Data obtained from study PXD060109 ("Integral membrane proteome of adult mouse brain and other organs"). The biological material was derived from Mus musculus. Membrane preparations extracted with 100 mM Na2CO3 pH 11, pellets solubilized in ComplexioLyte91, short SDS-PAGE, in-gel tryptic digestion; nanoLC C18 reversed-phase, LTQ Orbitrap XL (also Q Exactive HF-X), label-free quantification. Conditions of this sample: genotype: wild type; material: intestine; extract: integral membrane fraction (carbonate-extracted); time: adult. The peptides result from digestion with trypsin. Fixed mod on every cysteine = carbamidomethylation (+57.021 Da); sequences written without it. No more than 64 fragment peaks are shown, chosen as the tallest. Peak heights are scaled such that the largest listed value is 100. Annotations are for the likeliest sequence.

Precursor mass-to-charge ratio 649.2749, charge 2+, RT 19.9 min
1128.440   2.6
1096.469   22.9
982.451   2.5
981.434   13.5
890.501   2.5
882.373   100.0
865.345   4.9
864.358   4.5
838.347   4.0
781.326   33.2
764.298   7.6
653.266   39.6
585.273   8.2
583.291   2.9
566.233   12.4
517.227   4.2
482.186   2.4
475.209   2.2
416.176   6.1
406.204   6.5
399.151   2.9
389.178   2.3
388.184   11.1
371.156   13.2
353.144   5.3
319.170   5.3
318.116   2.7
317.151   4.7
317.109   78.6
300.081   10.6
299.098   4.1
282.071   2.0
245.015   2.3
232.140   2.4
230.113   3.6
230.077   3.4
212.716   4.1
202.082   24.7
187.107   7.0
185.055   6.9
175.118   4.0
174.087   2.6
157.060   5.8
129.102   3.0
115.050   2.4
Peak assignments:
174.087,a2
175.118,y1
185.055,b2-NH3
202.082,b2
230.077,ND internal
230.113,TQ internal
232.140,y2
299.098,b3-H2O
300.081,b3-NH3
317.109,b3
319.170,y3
388.184,a4
389.178,y4-NH3
399.151,b4-NH3
406.204,y4
416.176,b4
517.227,b5
566.233,y5
653.266,y6
764.298,y7-NH3
781.326,y7
864.358,y8-H2O
865.345,y8-NH3
882.373,y8
981.434,y9
1096.469,y10
What it could be:
#1 SNDVTQSCSSGR 99%
Modifications: only the fixed ones
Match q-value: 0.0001
Organism: Mus musculus